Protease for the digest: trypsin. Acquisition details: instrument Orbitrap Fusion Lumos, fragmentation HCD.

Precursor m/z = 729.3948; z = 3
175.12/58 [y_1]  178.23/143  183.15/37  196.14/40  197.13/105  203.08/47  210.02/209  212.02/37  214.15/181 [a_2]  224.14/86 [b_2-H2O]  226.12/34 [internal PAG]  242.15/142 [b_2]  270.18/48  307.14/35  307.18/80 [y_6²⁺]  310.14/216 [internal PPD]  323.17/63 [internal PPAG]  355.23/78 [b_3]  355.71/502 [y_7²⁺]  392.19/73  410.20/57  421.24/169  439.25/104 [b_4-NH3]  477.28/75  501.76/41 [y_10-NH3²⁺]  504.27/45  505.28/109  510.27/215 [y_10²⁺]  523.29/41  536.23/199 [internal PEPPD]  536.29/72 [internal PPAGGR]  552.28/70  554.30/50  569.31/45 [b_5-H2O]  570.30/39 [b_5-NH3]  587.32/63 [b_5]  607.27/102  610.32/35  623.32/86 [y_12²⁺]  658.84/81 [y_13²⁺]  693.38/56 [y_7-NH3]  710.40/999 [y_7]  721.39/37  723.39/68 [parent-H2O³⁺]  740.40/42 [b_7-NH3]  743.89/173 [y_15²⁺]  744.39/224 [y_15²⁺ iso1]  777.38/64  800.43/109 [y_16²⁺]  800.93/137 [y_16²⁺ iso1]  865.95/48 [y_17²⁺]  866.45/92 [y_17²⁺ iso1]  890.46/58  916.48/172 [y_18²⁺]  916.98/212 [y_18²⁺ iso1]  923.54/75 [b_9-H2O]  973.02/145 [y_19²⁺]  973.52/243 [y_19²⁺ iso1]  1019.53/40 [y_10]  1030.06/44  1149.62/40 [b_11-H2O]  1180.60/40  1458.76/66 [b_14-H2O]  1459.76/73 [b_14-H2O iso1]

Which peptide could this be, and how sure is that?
{"QLITMLGLAPEPPDPPAGGRR": "confident"}

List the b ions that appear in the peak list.
b2, b3 and b5.

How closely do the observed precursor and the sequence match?
Expected m/z 729.3965; deviation -2.4 ppm.

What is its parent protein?
Chitin-binding type-4 domain-containing protein (A0A8W8P0S3, Magallana gigas), residues 2487 to 2507 (not unique: other genes encoding it, 1).